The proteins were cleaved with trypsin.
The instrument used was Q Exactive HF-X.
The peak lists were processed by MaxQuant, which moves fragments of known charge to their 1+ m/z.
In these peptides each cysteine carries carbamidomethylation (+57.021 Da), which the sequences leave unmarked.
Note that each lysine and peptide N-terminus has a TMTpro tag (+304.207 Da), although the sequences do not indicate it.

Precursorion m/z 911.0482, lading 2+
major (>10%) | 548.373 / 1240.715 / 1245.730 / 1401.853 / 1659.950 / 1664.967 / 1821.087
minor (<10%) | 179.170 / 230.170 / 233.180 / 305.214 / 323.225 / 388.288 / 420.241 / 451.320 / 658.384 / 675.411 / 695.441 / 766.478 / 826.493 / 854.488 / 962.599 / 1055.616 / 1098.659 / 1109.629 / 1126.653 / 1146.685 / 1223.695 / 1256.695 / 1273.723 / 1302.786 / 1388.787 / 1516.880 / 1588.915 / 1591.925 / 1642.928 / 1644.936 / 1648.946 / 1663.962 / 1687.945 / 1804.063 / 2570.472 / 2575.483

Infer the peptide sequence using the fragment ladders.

The precursor at m/z 911.0482, charge 2+, has a neutral mass of 1820.082 Da.

y-ion series, C-terminus onward, starting at 19.018 (water plus a proton):
y1 451.320: +432.302 = K(+304.21)
y2 548.373: +97.053 = P
y3 695.441: +147.068 = F
y4 766.478: +71.037 = A
y6 962.599: +196.121 = a mass that would fit P + V
y8 1146.685: +184.086 = a mass that would fit P + S
y9 1302.786: +156.101 = R
y10 1401.853: +99.067 = V
Intact peptide (MH+) less the final y ion: 419.24 = D with the terminal +304.21

The b ions, taken from the N-terminus, build up from a proton (1.007):
b1 420.241: +419.234 = D with the terminal +304.21
b3 675.411: +255.170 = a mass that would fit R + V
b(n) 1055.616: +380.205 = residues not identified by this step
b(n) 1126.653: +71.037 = A
b(n) 1273.723: +147.070 = F
From the end of the b ladder to the whole peptide (MH+, less water): 529.36 = a mass that would fit K(+304.21) + P

The steps fix DVR<184.086><196.121>AFPK, where a mass stands for residues that they leave open.

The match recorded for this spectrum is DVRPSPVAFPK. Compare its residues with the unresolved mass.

PS accounts for the 184.086 gap (calc. 184.085).
PV accounts for the 196.121 gap (calc. 196.121).
Total: 1820.081 Da calculated, 1820.082 Da from the precursor.

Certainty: high, 99%
Fragment assignments:
mz,ion
1821.087,precursor
1401.853,y10
1245.730,a9
548.373,y2
1273.723,b9
420.241,b1
675.411,b3
305.214,intact tag
451.320,y1
1126.653,b8
695.441,y3
1146.685,y8
766.478,y4
1256.695,b9-NH3
1098.659,a8
1109.629,b8-NH3
962.599,y6
658.384,b3-NH3
1055.616,b7
1302.786,y9